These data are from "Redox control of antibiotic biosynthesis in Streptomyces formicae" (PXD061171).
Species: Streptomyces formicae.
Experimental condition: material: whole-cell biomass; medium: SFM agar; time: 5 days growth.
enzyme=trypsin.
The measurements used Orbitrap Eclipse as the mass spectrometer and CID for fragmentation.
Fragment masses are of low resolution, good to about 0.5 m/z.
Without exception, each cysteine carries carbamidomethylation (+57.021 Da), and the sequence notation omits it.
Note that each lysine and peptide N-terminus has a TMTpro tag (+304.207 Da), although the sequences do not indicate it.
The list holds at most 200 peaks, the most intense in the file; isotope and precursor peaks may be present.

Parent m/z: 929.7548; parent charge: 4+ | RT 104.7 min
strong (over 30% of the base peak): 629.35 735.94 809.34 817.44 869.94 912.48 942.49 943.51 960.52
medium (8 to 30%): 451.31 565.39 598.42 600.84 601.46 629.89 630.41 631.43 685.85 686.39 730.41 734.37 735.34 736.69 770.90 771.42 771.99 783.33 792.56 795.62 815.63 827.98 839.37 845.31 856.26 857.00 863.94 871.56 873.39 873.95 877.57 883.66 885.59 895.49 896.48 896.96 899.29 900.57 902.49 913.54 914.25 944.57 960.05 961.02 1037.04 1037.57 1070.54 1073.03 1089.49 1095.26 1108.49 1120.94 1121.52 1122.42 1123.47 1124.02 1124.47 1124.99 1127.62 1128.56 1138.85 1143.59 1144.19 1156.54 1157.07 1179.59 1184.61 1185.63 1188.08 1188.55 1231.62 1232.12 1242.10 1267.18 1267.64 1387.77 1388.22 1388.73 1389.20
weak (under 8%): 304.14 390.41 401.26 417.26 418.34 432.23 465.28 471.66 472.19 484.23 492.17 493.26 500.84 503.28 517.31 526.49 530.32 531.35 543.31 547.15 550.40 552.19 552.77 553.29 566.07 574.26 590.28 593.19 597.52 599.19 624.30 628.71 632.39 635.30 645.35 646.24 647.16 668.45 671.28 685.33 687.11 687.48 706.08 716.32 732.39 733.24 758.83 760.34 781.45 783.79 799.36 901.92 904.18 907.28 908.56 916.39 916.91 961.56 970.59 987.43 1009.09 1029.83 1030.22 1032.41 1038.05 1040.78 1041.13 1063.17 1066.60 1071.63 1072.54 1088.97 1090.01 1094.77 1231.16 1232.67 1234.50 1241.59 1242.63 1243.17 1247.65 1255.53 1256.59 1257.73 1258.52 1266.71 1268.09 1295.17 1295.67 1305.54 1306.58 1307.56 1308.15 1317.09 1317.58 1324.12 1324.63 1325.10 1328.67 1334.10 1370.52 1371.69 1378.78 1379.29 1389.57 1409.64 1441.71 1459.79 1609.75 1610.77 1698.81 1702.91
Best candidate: ILVADLAEAGLVAIHQPGGDESAGGQPDVTLLER, 0.90
Modifications: only the fixed ones; Elemental formula: C156[13C]7H268N42[15N]2O54; Monoisotopic mass: 3714.9753 Da; Mass error: +4.0 ppm; Share of listed intensity explained: 19%; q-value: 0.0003; Neutral mass: 3714.990 Da; Stretches of unproven order: V3-G10, L11-V12, A13-Q16, P17-G18, G19-E21, E33-R34
Assignments:
ion	m/z
y2	304.14
y3	417.26
y4	530.32
y5	631.43
y6	730.41
y7	845.31
y8	942.49
y9	1070.54
y10	1127.62
y11	1184.61
y18^2	899.29
y22^2	1124.02
b1	418.34
b2	531.35
b10^2	629.35
b16^2	960.52
b18^2	1037.57
b21^2	1188.08
b22^2	1231.62
b26^2	1387.77
y5 isotope	632.39
y9 isotope	1071.63
y10 isotope	1128.56